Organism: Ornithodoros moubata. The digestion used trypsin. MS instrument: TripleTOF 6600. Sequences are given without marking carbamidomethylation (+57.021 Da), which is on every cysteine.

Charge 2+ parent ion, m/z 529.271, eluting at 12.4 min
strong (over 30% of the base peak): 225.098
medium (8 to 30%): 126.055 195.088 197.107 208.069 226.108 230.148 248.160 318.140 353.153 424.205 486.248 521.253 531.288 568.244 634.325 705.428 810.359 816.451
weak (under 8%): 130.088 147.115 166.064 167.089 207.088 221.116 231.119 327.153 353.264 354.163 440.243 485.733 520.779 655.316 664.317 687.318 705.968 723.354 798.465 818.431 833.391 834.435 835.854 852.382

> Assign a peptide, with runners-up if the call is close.
SHQASGIETK, confident, 99%

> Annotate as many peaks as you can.
130.088 -> y1-NH3, 147.115 -> y1, 197.107 -> a2, 207.088 -> b2-H2O, 225.098 -> b2, 230.148 -> y2-H2O, 248.160 -> y2, 353.153 -> b3, 424.205 -> b4, 485.733 -> y9++, 568.244 -> b6, 634.325 -> y6, 664.317 -> b7-NH3, 810.359 -> b8

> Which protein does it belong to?
Vitellogenin (Vg, B6ZIV7), residues 49 to 58 (shared; other genes: 1).